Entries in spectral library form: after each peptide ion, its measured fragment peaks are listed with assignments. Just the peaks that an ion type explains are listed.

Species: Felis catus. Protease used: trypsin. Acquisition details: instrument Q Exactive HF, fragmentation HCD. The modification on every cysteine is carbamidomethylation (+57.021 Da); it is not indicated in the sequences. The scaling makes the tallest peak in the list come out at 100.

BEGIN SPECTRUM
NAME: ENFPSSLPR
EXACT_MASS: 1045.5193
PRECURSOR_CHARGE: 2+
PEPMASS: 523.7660
Ion m/z;RelativeIntensity;Annotation
84.045;17;imm E-H2O
86.097;100;imm L/I
87.056;3;imm N
102.055;8;a1
120.081;34;imm F
158.092;3;y1-NH3
175.119;21;y1
226.082;18;b2-H2O
227.066;39;b2-NH3
244.093;23;b2
255.146;11;y2-NH3
272.172;11;y2
328.691;9;y6++
472.284;7;y4
559.317;11;y5
656.373;41;y6
803.436;7;y7
END SPECTRUM
Confidence in the match: almost certain, 99%

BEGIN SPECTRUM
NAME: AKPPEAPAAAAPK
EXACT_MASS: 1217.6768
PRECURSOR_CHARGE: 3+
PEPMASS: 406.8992
Ion m/z;RelativeIntensity;Annotation
70.066;100;imm P
84.045;3;imm E-H2O
84.081;26;imm K-NH3
101.108;3;imm K
102.055;7;imm E
129.102;58;y1-H2O
130.087;15;y1-NH3
147.113;21;y1
183.113;3;b2-NH3
200.139;4;b2
214.119;6;internal-AAA
226.155;9;y2-H2O
240.134;9;internal-APA
244.166;38;y2
285.155;2;internal-AAAA
297.193;2;b3
298.140;9;internal-PEA
311.171;11;internal-APAA
313.187;10;y7++
315.203;7;y3
324.155;15;internal-PPE
382.208;8;internal-PAAAA
386.239;4;y4
395.193;11;internal-PPEA
457.277;6;y5
523.286;2;b5
528.314;7;y6
577.301;2;b6-NH3
594.325;2;b6
625.367;3;y7
END SPECTRUM
Confidence in the match: almost certain, 99%